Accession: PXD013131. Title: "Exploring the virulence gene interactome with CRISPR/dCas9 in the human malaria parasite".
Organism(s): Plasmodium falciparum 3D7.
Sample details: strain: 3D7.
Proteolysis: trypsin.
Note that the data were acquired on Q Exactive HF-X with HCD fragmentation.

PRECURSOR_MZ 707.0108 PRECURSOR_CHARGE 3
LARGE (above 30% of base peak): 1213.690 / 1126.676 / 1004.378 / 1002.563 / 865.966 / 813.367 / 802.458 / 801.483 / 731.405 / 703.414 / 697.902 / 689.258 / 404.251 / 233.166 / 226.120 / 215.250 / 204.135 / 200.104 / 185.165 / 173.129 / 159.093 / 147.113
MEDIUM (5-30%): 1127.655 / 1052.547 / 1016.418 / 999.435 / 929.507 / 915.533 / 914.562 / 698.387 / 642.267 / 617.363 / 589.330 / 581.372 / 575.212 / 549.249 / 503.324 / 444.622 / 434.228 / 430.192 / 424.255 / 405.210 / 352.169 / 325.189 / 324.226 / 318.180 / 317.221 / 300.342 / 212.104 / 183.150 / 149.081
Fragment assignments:
- 147.113: y1
- 204.135: y2
- 317.221: y3
- 404.251: y4
- 503.324: y5
- 617.363: y6
- 731.405: y7
- 915.533: y9
- 1002.563: y10
- 430.192: b4
- 1004.378: b9
- 642.267: b6-H2O
Peptide: VSENTEDNDISLANNVSLGK
Probability correct: 0.99
Alternatives: -
Modifications: none; Chemical formula: C86H143N25O37; Precursor error: +1.4 ppm; Explained intensity: 26%; Bond coverage: 11 of 19; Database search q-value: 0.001; Protein: Uncharacterized protein MAL13P1.336 (MAL13P1.336, Q8ID39); Residues: 32-51